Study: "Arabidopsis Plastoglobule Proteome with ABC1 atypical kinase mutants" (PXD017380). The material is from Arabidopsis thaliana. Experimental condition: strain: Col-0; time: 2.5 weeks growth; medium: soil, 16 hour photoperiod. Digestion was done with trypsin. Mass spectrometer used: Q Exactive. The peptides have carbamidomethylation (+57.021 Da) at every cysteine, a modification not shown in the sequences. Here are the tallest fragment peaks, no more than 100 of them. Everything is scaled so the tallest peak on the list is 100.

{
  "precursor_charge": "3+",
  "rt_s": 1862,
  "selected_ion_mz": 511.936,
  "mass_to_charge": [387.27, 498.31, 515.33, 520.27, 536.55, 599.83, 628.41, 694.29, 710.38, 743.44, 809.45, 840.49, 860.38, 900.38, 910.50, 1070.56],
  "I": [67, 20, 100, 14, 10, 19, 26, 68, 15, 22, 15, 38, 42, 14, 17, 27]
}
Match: TSFKDDPS[+27.9949]LQIVR
Match confidence: good
Mods: formylation on S8; Formula: C67H108N18O23; Theoretical neutral mass: 1532.7835 Da; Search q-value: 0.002; Organism: Arabidopsis thaliana; Order not shown by the fragments: T1-F3, I11-R13
Annotated peaks: {"y3": 387.27, "y4-NH3": 498.31, "y4": 515.33, "y10(2+)": 599.83, "y5": 628.41, "b6": 694.29, "y6": 743.44, "y7": 840.49, "y9": 1070.56}